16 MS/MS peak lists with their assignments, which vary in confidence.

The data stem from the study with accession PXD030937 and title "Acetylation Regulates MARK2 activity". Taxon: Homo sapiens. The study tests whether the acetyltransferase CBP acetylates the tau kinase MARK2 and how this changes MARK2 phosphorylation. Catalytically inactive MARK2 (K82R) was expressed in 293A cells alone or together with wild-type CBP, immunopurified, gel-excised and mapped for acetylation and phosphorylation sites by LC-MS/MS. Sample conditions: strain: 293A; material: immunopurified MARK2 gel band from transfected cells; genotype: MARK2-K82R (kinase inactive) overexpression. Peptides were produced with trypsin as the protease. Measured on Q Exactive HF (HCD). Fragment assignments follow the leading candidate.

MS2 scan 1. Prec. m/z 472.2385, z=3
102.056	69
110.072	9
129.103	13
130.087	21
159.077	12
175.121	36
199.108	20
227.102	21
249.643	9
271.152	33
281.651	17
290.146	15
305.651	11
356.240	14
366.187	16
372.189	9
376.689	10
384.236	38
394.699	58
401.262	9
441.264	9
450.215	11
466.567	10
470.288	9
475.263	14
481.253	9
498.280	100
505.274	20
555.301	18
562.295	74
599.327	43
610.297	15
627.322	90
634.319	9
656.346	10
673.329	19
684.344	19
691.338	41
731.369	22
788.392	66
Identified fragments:
* 175.121 = y1 +R
* 290.146 = y2 +D
* 475.263 = y3 +K[Carbamidomethyl]
* 562.295 = y4 +S
* 281.651 = y4²⁺
* 691.338 = y5 +E
* 788.392 = y6 +P
* 394.699 = y6²⁺
* 271.152 = b2 +RN
* 384.236 = b3 +L
* 498.280 = b4 +N
* 249.643 = b4²⁺
* 627.322 = b5 +E
* 673.329 = y5-H2O
* 450.215 = y7-H2O²⁺
* 481.253 = b4-NH3
* 610.297 = b5-NH3
* 305.651 = b5-NH3²⁺
* 356.240 = a3
* 470.288 = a4
* 599.327 = a5
* 466.567 = precursor-NH3³⁺
* 199.108 = internal EP-CO
* 227.102 = internal EP
* 102.056 = E immonium
Likeliest peptide: RNLNEPESK[Carbamidomethyl]DR
How sure: likely

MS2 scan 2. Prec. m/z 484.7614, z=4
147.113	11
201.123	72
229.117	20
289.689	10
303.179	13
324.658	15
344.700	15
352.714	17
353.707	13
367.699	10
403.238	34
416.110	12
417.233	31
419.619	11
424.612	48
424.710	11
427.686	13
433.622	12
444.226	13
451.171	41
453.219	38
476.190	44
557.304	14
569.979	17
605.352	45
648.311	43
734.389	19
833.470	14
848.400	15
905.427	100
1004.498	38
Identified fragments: none made
Likeliest peptide: unknown

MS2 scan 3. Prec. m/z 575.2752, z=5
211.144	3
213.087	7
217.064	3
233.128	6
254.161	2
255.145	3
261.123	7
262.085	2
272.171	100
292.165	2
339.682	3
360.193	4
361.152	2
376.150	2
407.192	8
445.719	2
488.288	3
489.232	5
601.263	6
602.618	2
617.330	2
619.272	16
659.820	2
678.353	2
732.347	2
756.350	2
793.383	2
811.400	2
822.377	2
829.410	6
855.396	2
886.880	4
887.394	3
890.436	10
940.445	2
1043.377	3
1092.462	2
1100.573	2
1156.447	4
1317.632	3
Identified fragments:
* 272.171 = y2 +PR
* 678.353 = y5 +YKD
* 339.682 = y5²⁺
* 793.383 = y6 +D
* 890.436 = y7 +P
* 445.719 = y7²⁺
* 1100.573 = y9 +PL
* 262.085 = b2 +M[Oxidation]N
* 361.152 = b3 +V
* 1043.377 = b9
* 1156.447 = b10 +L
* 822.377 = b14²⁺
* 886.880 = b15²⁺ +E
* 732.347 = b19³⁺
* 254.161 = y2-H2O
* 255.145 = y2-NH3
* 1092.462 = b10-CH4SO
* 211.144 = internal PL
* 213.087 = internal PD
* 233.128 = internal PY-CO
* 261.123 = internal PY
* 292.165 = internal YK
* 360.193 = internal PYV
* 376.150 = internal PDY
* 407.192 = internal DYK
* 488.288 = internal KPYV
* 489.232 = internal PYVE
* 619.272 = internal PDYKD
Likeliest peptide: M[Oxidation]NVGHEDDELKPYVEPLPDYKDPR
How sure: very likely

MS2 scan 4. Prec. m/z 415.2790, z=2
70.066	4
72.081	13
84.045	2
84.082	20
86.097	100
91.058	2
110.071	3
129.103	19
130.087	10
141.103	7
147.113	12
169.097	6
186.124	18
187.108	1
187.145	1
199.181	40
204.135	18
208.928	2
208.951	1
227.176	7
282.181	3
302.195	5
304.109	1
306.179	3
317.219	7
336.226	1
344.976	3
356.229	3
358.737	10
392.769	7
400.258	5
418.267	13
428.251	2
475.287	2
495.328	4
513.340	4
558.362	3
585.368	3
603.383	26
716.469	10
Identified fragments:
* 147.113 = y1 +K
* 204.135 = y2 +G
* 317.219 = y3 +I
* 418.267 = y4 +T
* 603.383 = y5 +K[Carbamidomethyl]
* 302.195 = y5²⁺
* 716.469 = y6 +L
* 358.737 = y6²⁺
* 227.176 = b2 +LL
* 513.340 = b4 +K[Carbamidomethyl]T
* 129.103 = y1-H2O
* 130.087 = y1-NH3
* 186.124 = y2-H2O
* 187.108 = y2-NH3
* 400.258 = y4-H2O
* 585.368 = y5-H2O
* 495.328 = b4-H2O
* 199.181 = a2
* 84.082 = K-NH3 immonium
* 86.097 = L/I immonium
Likeliest peptide: LLK[Carbamidomethyl]TIGK
How sure: likely

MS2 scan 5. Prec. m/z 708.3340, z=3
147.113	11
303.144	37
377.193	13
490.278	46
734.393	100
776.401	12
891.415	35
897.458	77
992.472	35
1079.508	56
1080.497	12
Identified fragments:
* 147.113 = y1 +K
* 776.401 = y6
* 891.415 = y7 +D
* 992.472 = y8 +T
* 1079.508 = y9 +S
* 377.193 = b2 +[Carbamidomethyl]-YR
* 490.278 = b3 +I
* 734.393 = b5 +PF
* 897.458 = b6 +Y
Likeliest peptide: [Carbamidomethyl]-YRIPFYM[Oxidation]STDC[Carbamidomethyl]ENLLK
How sure: likely

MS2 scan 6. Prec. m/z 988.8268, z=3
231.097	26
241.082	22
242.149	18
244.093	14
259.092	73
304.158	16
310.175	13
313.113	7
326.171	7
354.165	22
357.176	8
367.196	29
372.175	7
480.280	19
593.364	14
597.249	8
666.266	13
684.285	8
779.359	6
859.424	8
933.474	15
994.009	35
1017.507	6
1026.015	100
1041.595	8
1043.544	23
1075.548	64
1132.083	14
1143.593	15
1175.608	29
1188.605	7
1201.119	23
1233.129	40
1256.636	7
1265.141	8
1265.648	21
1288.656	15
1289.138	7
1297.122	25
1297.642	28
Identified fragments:
* 310.175 = y2 +YK
* 367.196 = y3 +G
* 480.280 = y4 +L
* 593.364 = y5 +L
* 1041.595 = y9
* 933.474 = y15²⁺
* 1026.015 = y17²⁺ +GQ
* 1075.548 = y18²⁺ +V
* 1132.083 = y19²⁺ +L
* 1175.608 = y20²⁺ +S
* 1233.129 = y21²⁺ +D
* 259.092 = b2 +EE
* 372.175 = b3 +I
* 1017.507 = y17-NH3²⁺
* 241.082 = b2-H2O
* 354.165 = b3-H2O
* 597.249 = b5-H2O
* 684.285 = b6-H2O
* 231.097 = a2
* 242.149 = internal IQ
* 244.093 = internal QD
* 357.176 = internal IQD
Likeliest peptide: EEIQDSLVGQRYNEVM[Dioxidation]ATYLLLGYK
How sure: very likely

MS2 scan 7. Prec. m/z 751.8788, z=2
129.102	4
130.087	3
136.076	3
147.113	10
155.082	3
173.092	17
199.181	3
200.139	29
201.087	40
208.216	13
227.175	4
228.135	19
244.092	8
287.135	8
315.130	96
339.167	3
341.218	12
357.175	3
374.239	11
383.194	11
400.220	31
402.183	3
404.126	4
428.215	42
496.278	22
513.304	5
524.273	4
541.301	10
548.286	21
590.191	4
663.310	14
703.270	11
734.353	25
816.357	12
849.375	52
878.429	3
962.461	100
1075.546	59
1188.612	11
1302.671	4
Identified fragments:
* 147.113 = y1 +K
* 374.239 = y3 +NI
* 734.353 = y6 +GD[Carbamidomethyl]M
* 849.375 = y7 +D
* 962.461 = y8 +L
* 1075.546 = y9 +L
* 1302.671 = y11 +NL
* 201.087 = b2 +AE
* 315.130 = b3 +N
* 428.215 = b4 +L
* 541.301 = b5 +L
* 129.102 = y1-H2O
* 130.087 = y1-NH3
* 524.273 = b5-NH3
* 173.092 = a2
* 287.135 = a3
* 400.220 = a4
* 513.304 = a5
* 199.181 = internal LL-CO
* 200.139 = internal NL-CO
* 227.175 = internal LL
* 228.135 = internal NL
* 244.092 = internal EN
* 339.167 = internal ENL-H2O
* 341.218 = internal NLL
* 357.175 = internal ENL
Likeliest peptide: AENLLLDGD[Carbamidomethyl]MNIK
How sure: likely
Other possibilities: AENLLLDGDM[Carbamidomethyl]NIK, long shot

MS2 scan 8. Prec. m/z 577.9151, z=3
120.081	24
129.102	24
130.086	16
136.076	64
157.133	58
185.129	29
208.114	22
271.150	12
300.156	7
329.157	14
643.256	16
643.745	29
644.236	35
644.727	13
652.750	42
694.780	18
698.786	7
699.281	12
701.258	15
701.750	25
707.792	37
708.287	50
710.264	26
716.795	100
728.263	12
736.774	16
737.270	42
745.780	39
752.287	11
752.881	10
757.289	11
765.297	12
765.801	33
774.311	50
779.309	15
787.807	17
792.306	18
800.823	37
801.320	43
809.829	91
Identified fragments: none made
Likeliest peptide: none found

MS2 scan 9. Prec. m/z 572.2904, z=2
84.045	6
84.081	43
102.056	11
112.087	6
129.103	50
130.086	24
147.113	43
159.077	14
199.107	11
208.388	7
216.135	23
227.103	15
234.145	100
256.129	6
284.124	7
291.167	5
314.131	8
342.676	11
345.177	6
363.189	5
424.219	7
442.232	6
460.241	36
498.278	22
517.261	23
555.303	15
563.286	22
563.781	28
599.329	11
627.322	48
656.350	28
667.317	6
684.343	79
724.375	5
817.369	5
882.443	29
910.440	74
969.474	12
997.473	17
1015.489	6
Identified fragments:
* 147.113 = y1 +K
* 234.145 = y2 +S
* 363.189 = y3 +E
* 460.241 = y4 +P
* 498.278 = b4
* 684.343 = b5 +E[Carbamidomethyl]
* 342.676 = b5²⁺
* 910.440 = b7 +PE
* 997.473 = b8 +S
* 129.103 = y1-H2O
* 130.086 = y1-NH3
* 216.135 = y2-H2O
* 345.177 = y3-H2O
* 442.232 = y4-H2O
* 969.474 = y8-H2O
* 667.317 = b5-NH3
* 656.350 = a5
* 882.443 = a7
* 563.286 = precursor-H2O²⁺
* 563.781 = precursor-NH3²⁺
* 199.107 = internal PE-CO
* 227.103 = internal PE
* 256.129 = internal E[Carbamidomethyl]P-CO
* 284.124 = internal E[Carbamidomethyl]P
* 84.045 = E-H2O immonium
* 84.081 = K-NH3 immonium
* 102.056 = E immonium
* 112.087 = R-NH3 immonium
Likeliest peptide: RNLNE[Carbamidomethyl]PESK
How sure: toss-up
Other possibilities: [Carbamidomethyl]-RNLNEPESK, long shot

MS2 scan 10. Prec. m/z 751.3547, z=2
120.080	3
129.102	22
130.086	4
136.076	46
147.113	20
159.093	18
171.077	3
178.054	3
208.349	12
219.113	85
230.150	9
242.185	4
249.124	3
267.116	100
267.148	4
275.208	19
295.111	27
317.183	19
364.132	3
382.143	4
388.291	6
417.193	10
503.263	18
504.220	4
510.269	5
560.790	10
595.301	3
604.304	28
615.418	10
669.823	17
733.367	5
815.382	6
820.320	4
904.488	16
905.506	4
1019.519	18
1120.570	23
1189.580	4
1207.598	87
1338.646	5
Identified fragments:
* 147.113 = y1 +K
* 275.208 = y2 +K
* 388.291 = y3 +L
* 615.418 = y5 +NL
* 904.488 = y7 +C[Carbamidomethyl]E
* 1019.519 = y8 +D
* 510.269 = y8²⁺
* 1120.570 = y9 +T
* 560.790 = y9²⁺
* 1207.598 = y10 +S
* 604.304 = y10²⁺
* 1338.646 = y11 +M
* 669.823 = y11²⁺
* 295.111 = b2 +YM
* 382.143 = b3 +S
* 129.102 = y1-H2O
* 130.086 = y1-NH3
* 1189.580 = y10-H2O
* 595.301 = y10-H2O²⁺
* 364.132 = b3-H2O
* 267.116 = a2
* 242.185 = internal LK
* 136.076 = Y immonium
Likeliest peptide: YMSTDC[Carbamidomethyl]ENLLKK
How sure: near certain

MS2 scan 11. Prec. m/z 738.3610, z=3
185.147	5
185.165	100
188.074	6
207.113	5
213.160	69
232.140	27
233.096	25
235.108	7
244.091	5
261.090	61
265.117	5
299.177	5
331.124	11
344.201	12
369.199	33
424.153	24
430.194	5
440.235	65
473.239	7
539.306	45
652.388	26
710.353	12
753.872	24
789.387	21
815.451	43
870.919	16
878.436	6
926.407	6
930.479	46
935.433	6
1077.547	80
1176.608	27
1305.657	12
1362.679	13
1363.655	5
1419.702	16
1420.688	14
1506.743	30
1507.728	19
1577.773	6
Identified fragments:
* 232.140 = y2 +GR
* 369.199 = y3 +H
* 440.235 = y4 +A
* 539.306 = y5 +V
* 652.388 = y6 +L
* 815.451 = y7 +Y
* 930.479 = y8 +D
* 1077.547 = y9 +F
* 1176.608 = y10 +V
* 1305.657 = y11 +E
* 1362.679 = y12 +G
* 1419.702 = y13 +G
* 710.353 = y13²⁺
* 1506.743 = y14 +S
* 753.872 = y14²⁺
* 1577.773 = y15 +A
* 789.387 = y15²⁺
* 870.919 = y16²⁺ +Y
* 935.433 = y17²⁺ +E
* 213.160 = b2 +LV
* 344.201 = b3 +M
* 473.239 = b4 +E
* 185.165 = a2
* 207.113 = internal YA-CO
* 233.096 = internal ME-CO
* 235.108 = internal YA
* 244.091 = internal GGE
* 261.090 = internal ME
* 331.124 = internal SGGE
* 424.153 = internal MEY
Likeliest peptide: LVMEYASGGEVFDYLVAHGR
How sure: near certain

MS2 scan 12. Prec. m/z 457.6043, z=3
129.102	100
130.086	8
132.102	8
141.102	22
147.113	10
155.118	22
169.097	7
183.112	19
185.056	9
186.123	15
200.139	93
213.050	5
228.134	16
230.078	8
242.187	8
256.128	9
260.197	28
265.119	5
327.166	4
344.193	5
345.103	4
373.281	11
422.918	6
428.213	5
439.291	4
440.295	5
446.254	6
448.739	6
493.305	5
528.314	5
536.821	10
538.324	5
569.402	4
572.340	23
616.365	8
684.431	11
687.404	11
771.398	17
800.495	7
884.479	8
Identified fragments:
* 132.102 = y1 +L
* 260.197 = y2 +K
* 373.281 = y3 +L
* 616.365 = y5 +NE
* 687.404 = y6 +A
* 493.305 = y8²⁺ +K[Carbamidomethyl]I
* 536.821 = y9²⁺ +S
* 572.340 = y10²⁺ +A
* 228.134 = b2 +NI
* 242.187 = y2-H2O
* 200.139 = a2
* 344.193 = internal ASK[Carbamidomethyl]
* 428.213 = internal IANE
Likeliest peptide: NIASK[Carbamidomethyl]IANELKL
How sure: likely

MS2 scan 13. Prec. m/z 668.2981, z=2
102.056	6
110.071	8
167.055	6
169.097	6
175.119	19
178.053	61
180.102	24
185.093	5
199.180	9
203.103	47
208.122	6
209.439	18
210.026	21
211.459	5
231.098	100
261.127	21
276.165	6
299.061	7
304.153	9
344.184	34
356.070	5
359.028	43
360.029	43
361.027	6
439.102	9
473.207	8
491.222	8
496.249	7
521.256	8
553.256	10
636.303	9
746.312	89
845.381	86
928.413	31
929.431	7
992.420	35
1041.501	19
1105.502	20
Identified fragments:
* 175.119 = y1 +R
* 276.165 = y2 +T
* 496.249 = y4 +GY
* 746.312 = y6 +SM[Dioxidation]
* 845.381 = y7 +V
* 992.420 = y8 +M[Oxidation]
* 1105.502 = y9 +L
* 553.256 = y9²⁺
* 231.098 = b2 +TE
* 344.184 = b3 +L
* 491.222 = b4 +M[Oxidation]
* 928.413 = y8-CH4SO
* 1041.501 = y9-CH4SO
* 521.256 = y9-CH4SO²⁺
* 473.207 = b4-H2O
* 203.103 = a2
* 636.303 = precursor-CH4SO²⁺
* 261.127 = internal LM[Oxidation]
* 102.056 = E immonium
Likeliest peptide: TELM[Oxidation]VSM[Dioxidation]GYTR
How sure: very likely

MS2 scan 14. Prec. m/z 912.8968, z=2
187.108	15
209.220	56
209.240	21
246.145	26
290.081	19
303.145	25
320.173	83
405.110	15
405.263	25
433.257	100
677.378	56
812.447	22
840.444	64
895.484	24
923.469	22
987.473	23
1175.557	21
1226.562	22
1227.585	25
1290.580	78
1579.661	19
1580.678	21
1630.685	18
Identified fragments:
* 246.145 = y2 +NL
* 320.173 = b2 +YR
* 433.257 = b3 +I
* 677.378 = b5 +PF
* 840.444 = b6 +Y
* 987.473 = b7 +M[Oxidation]
* 1175.557 = b9 +ST
* 1290.580 = b10 +D
* 1579.661 = b12 +C[Carbamidomethyl]E
* 303.145 = b2-NH3
* 405.263 = a3
* 812.447 = a6
* 290.081 = internal C[Carbamidomethyl]E
* 405.110 = internal DC[Carbamidomethyl]E
Likeliest peptide: YRIPFYM[Oxidation]STDC[Carbamidomethyl]ENL
How sure: near certain

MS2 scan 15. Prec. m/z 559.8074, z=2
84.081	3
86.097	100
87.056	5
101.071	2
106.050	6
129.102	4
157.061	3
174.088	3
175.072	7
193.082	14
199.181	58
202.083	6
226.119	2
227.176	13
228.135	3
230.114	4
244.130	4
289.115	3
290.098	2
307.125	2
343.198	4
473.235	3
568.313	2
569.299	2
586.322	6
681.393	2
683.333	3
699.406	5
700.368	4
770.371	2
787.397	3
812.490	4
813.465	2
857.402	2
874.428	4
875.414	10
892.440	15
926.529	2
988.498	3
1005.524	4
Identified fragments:
* 106.050 = y1 +S
* 193.082 = y2 +S
* 307.125 = y3 +N
* 892.440 = y8
* 1005.524 = y9 +I
* 227.176 = b2 +II
* 699.406 = b6
* 812.490 = b7 +L
* 926.529 = b8 +N
* 175.072 = y2-H2O
* 289.115 = y3-H2O
* 290.098 = y3-NH3
* 874.428 = y8-H2O
* 875.414 = y8-NH3
* 988.498 = y9-NH3
* 681.393 = b6-H2O
* 199.181 = a2
* 174.088 = internal NS-CO
* 202.083 = internal NS
* 228.135 = internal LN
* 230.114 = internal TQ
* 244.130 = internal DK
* 343.198 = internal TQL
* 473.235 = internal DKTQ
* 84.081 = K-NH3 immonium
* 86.097 = L/I immonium
* 87.056 = N immonium
* 101.071 = Q immonium
Likeliest peptide: IIDKTQLNSS
How sure: near certain

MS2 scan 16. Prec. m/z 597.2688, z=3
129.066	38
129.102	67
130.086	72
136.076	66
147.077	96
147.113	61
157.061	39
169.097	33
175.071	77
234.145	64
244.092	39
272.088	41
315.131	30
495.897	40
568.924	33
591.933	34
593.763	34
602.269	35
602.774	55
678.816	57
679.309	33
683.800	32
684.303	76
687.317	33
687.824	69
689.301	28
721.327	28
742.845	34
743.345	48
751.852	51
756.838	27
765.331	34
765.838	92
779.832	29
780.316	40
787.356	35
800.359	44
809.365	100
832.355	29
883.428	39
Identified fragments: none made
Likeliest peptide: unidentified